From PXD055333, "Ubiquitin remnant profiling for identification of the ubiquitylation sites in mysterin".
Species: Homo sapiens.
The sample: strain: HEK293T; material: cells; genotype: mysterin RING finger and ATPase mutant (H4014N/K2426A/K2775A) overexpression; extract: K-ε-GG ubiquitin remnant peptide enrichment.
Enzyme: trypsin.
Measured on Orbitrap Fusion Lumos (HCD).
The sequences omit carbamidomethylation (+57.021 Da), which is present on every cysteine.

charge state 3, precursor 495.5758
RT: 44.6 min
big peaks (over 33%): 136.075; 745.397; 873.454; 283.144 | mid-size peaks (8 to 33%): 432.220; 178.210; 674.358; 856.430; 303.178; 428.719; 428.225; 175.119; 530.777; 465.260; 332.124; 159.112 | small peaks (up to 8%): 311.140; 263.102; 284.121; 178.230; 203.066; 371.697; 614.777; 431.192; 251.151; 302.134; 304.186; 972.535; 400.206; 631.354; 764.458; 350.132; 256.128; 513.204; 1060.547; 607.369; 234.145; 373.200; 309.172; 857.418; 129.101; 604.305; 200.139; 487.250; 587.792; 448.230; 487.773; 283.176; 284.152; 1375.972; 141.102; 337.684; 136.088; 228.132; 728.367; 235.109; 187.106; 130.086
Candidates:
1. YFDSVQAK[+114.0429]EQR (99%)
Modified residues: a diglycine remnant of ubiquitin on K8
Elemental formula: C64H97N19O22
Precursor mass error: +0.0 ppm
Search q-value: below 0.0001
Source protein: E3 ubiquitin-protein ligase UBR2 (UBR2, Q8IWV8)
Neutral mass: 1483.706 Da
Residues the ladder does not order: Y1-F2, D3-S4
Assigned peaks: immonium Y at 136.075; y5+ at 745.397; y6+ at 873.454; a2+ at 283.144; y3+ at 432.220; y4+ at 674.358; y6-NH3+ at 856.430; y2+ at 303.178; y6-NH3++ at 428.719; y6-H2O++ at 428.225; y1+ at 175.119; int. FDS-H2O at 332.124; int. SV-CO at 159.112; b2+ at 311.140; int. FD at 263.102; int. DS at 203.066; int. DSV at 302.134; int. FDS at 350.132; b4+ at 513.204; y5++ at 373.200; int. VQ-CO at 200.139; y9++ at 587.792; y4++ at 337.684; int. VQ at 228.132; y5-NH3+ at 728.367; int. FD-CO at 235.109; int. SV at 187.106